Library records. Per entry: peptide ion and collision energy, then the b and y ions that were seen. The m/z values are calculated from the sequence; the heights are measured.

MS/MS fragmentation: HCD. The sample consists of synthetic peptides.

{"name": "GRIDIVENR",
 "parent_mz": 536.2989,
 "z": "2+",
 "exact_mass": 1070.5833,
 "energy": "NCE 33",
 "ions": [[175.119, 38, "y1"], [214.130, 20, "b2"], [289.162, 100, "y2"], [327.214, 3, "b3"], [418.204, 13, "y3"], [442.241, 80, "b4"], [507.788, 5, "y8^2+"], [517.273, 32, "y4"], [555.325, 32, "b5"], [630.357, 84, "y5"], [654.393, 38, "b6"], [745.384, 55, "y6"], [783.436, 95, "b7"], [858.468, 50, "y7"], [897.479, 28, "b8"]]}

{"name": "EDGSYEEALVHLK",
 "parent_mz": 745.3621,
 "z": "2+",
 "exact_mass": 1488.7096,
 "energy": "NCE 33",
 "ions": [[147.113, 14, "y1"], [245.077, 17, "b2"], [260.197, 27, "y2"], [302.098, 11, "b3"], [389.130, 11, "b4"], [397.256, 100, "y3"], [469.769, 2, "y8^2+"], [496.324, 38, "y4"], [551.301, 9, "y9^2+"], [552.194, 3, "b5"], [594.817, 3, "y10^2+"], [609.408, 24, "y5"], [623.327, 6, "y11^2+"], [680.445, 41, "y6"], [680.841, 2, "y12^2+"], [681.236, 2, "b6"], [809.488, 46, "y7"], [881.316, 2, "b8"], [938.531, 50, "y8"], [994.400, 1, "b9"], [1101.594, 27, "y9"], [1188.626, 6, "y10"], [1230.527, 2, "b11"], [1245.647, 9, "y11"], [1360.674, 1, "y12"]]}

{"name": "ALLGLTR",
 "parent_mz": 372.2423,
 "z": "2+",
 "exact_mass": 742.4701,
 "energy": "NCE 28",
 "ions": [[175.119, 5, "y1"], [185.128, 30, "b2"], [276.167, 3, "y2"], [280.182, 5, "y5^2+"], [298.213, 1, "b3"], [389.251, 6, "y3"], [446.272, 68, "y4"], [559.356, 100, "y5"], [672.440, 2, "y6"]]}

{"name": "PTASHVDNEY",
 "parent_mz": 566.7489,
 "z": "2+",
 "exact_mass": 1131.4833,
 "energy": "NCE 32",
 "ions": [[182.081, 98, "y1"], [199.108, 42, "b2"], [247.622, 9, "b5^2+"], [270.145, 6, "b3"], [297.156, 8, "b6^2+"], [311.124, 6, "y2"], [354.669, 56, "b7^2+"], [357.177, 11, "b4"], [411.691, 91, "b8^2+"], [425.167, 5, "y3"], [467.699, 19, "y8^2+"], [476.212, 100, "b9^2+"], [494.236, 73, "b5"], [593.304, 55, "b6"], [639.262, 2, "y5"], [708.331, 50, "b7"], [776.321, 13, "y6"], [822.374, 64, "b8"], [863.353, 11, "y7"], [934.390, 48, "y8"], [951.417, 63, "b9"], [1035.438, 44, "y9"]]}

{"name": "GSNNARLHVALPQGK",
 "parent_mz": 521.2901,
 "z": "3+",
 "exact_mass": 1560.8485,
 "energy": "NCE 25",
 "ions": [[145.061, 7, "b2"], [147.113, 7, "y1"], [204.134, 17, "y2"], [259.104, 1, "b3"], [332.193, 2, "y3"], [356.721, 6, "y7^2+"], [373.147, 2, "b4"], [425.251, 9, "y8^2+"], [425.718, 100, "b8^2+"], [429.246, 50, "y4"], [444.184, 1, "b5"], [475.252, 73, "b9^2+"], [481.793, 3, "y9^2+"], [510.770, 48, "b10^2+"], [542.330, 18, "y5"], [559.843, 8, "y10^2+"], [567.312, 39, "b11^2+"], [595.362, 20, "y11^2+"], [600.285, 4, "b6"], [613.367, 71, "y6"], [615.839, 4, "b12^2+"], [652.383, 20, "y12^2+"], [679.868, 12, "b13^2+"], [708.379, 11, "b14^2+"], [709.405, 30, "y13^2+"], [712.435, 40, "y7"], [713.369, 9, "b7"], [849.494, 1, "y8"], [850.428, 14, "b8"], [949.496, 2, "b9"], [1020.533, 1, "b10"], [1133.617, 6, "b11"]]}